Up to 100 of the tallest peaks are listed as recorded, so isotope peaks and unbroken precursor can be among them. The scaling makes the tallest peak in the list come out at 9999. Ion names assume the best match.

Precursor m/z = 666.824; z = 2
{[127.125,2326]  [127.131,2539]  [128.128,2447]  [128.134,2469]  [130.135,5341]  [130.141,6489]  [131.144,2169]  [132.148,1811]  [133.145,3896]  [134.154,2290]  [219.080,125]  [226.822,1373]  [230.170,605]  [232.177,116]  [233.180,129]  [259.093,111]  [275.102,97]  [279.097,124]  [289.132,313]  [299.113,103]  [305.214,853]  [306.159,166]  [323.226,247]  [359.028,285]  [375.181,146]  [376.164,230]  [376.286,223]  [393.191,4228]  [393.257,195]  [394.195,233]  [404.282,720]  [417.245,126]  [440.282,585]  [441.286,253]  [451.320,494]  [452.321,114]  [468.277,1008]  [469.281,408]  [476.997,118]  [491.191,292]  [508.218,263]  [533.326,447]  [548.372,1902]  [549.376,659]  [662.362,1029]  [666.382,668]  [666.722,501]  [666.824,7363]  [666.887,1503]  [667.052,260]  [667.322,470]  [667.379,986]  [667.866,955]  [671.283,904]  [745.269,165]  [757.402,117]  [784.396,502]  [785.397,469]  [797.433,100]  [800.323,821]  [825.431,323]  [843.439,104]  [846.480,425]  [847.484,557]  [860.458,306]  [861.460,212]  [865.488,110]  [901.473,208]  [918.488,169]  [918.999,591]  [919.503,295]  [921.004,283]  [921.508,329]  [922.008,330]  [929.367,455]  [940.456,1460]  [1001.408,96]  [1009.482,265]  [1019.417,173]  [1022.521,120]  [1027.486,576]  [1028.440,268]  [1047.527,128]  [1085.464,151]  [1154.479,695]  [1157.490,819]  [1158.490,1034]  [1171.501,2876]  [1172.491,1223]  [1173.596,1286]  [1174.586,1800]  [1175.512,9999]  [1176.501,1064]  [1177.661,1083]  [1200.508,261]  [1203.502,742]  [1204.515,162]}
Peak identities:
306.159 y2
393.191 y3
508.218 y4
671.283 y5
800.323 y6
929.367 y7
404.282 b1
533.326 b2
662.362 b3
825.431 b4
940.456 b5
1027.486 b6
289.132 y2-17
375.181 y3-18
376.164 y3-17
491.191 y4-17
1009.482 b6-18
376.286 a1
797.433 a4
666.824 parent^2+
305.214 intact tag
127.125 reporter
127.131 reporter
128.128 reporter
128.134 reporter
130.135 reporter
130.141 reporter
131.144 reporter
132.148 reporter
133.145 reporter
134.154 reporter
394.195 y3 isotope
667.322 parent^2+ isotope
Ranked matches:
1) (tmtpro)-VEEYDSMR | 99%
Modifications: a TMTpro tag on the N-terminus; Chemical formula: C50[13C]7H90N12[15N]2O20S; Intensity explained: 55%; Bonds covered: 6 of 7; From protein: Segregation and condensation protein A (scpA, Q6MLN1); Protein positions: 247-254

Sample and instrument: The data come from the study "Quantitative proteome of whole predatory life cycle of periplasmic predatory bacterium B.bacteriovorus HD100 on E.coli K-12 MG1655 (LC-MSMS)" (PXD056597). Sample from Bdellovibrio bacteriovorus HD100. Sample details: strain: HD100 and K-12 MG1655; material: cell pellet; genotype: wild type; medium: Ca/HEPES buffer. Cleavage enzyme: trypsin. Instrument for these spectra: Orbitrap Fusion Lumos.